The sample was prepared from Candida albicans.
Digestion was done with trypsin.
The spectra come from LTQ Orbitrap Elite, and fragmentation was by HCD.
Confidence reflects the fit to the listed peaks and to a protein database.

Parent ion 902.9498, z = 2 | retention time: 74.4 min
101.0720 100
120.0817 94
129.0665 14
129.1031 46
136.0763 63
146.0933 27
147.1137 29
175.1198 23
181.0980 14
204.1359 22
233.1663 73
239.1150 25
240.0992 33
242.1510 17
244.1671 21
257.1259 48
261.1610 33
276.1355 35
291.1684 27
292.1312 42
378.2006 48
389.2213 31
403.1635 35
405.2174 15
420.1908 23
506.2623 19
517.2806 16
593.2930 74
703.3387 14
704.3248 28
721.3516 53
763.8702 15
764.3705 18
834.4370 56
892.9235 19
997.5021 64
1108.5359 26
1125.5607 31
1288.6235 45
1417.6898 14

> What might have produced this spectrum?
{"LFQQYQYIQSQSSGK": "99%"}

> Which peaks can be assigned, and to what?
Imm-Q 101.07, Imm-F 120.08, y(1)-H2O 129.10, Imm-Y 136.08, y(1) 147.11, y(2) 204.14, a(2) 233.17, IQ internal 242.15, QQ internal 257.13, b(2) 261.16, FQ internal 276.14, y(3) 291.17, QY internal 292.13, y(4) 378.20, b(3) 389.22, QYI internal 405.22, QQY internal 420.19, y(5) 506.26, b(4) 517.28, y(6) 593.29, y(7)-H2O 703.34, y(7)-NH3 704.32, y(7) 721.35, y(13)-H2O²⁺ 763.87, y(13)-H2O²⁺ 13C 764.37, y(8) 834.44, y(9) 997.50, y(10)-NH3 1108.54, y(10) 1125.56, y(11) 1288.62

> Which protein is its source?
V-type proton ATPase subunit (VMA6, A0A1D8PKX3), residues 75 to 89.

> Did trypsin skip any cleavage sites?
None were missed.